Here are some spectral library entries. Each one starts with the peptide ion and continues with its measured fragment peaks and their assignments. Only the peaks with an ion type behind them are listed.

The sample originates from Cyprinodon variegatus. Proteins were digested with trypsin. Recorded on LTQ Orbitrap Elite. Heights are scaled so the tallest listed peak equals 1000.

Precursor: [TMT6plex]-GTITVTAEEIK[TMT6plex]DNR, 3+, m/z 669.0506
> 175.1189 <214> (y1)
> 230.1702 <1000> (intact tag)
> 272.1351 <176> (y2-17)
> 287.1919 <107> (b1)
> 289.1619 <883> (y2)
> 360.2444 <76> (a2)
> 388.2400 <237> (b2)
> 473.3275 <107> (a3)
> 501.3231 <300> (b3)
> 584.3615 <124> (b4-18)
> 602.3708 <472> (b4)
> 701.4406 <222> (b5)
> 802.4873 <156> (b6)
> 1002.5660 <140> (b8)
> 1131.6145 <132> (b9)
> 1186.6160 <74> (y8-17)
> 1304.6992 <314> (y9)
> 1716.9816 <116> (b12)
Estimated confidence: 99%

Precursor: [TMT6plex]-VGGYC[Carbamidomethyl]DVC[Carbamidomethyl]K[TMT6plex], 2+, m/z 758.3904
> 133.0430 <34> (immonium C(cam))
> 136.0759 <48> (immonium Y)
> 230.1701 <1000> (intact tag)
> 301.2438 <251> (a1)
> 329.2383 <104> (b1)
> 376.2752 <108> (y1)
> 386.2596 <53> (b2)
> 443.2818 <90> (b3)
> 536.3067 <139> (y2)
> 578.3496 <103> (a4)
> 606.3422 <55> (b4)
> 635.3749 <149> (y3)
> 750.4030 <46> (y4)
> 881.4015 <367> (b6)
> 910.4290 <34> (y5)
> 980.4667 <30> (b7)
> 1187.5426 <109> (y8)
> 1515.7717 <142> (parent)
Estimated confidence: 99%

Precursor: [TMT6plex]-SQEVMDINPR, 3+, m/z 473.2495
> 102.0551 <135> (immonium E)
> 104.0527 <162> (immonium M)
> 158.0926 <60> (y1-17)
> 175.1188 <266> (y1)
> 230.1702 <210> (intact tag)
> 247.0748 <87> (internal MD)
> 255.1452 <363> (y2-17)
> 272.1719 <252> (y2)
> 289.2072 <58> (a1)
> 317.2022 <270> (b1)
> 369.1881 <111> (y3-17)
> 386.2154 <148> (y3)
> 417.2657 <236> (a2)
> 427.2509 <58> (b2-18)
> 499.2984 <382> (y4)
> 546.3084 <534> (a3)
> 574.3026 <1000> (b3)
> 614.3256 <402> (y5)
> 645.3763 <82> (a4)
> 673.3718 <139> (b4)
> 745.3657 <383> (y6)
Estimated confidence: 99%

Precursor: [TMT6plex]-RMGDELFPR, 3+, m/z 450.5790
> 102.0542 <161> (immonium E)
> 120.0809 <639> (immonium F)
> 158.0927 <99> (y1-17)
> 175.1189 <378> (y1)
> 193.6390 <114> (b1^2)
> 230.1701 <225> (intact tag)
> 255.1450 <379> (y2-17)
> 272.1723 <318> (y2)
> 419.2401 <386> (y3)
> 500.2853 <137> (b2-17)
> 532.3245 <258> (y4)
> 557.3063 <123> (b3-17)
> 661.3655 <161> (y5)
> 672.3326 <345> (b4-17)
> 689.3554 <1000> (b4)
> 790.4037 <415> (a5)
> 801.3746 <115> (b5-17)
> 818.4015 <990> (b5)
> 903.4846 <273> (a6)
> 931.4791 <222> (b6)
> 1349.7170 <334> (parent)
Estimated confidence: 99%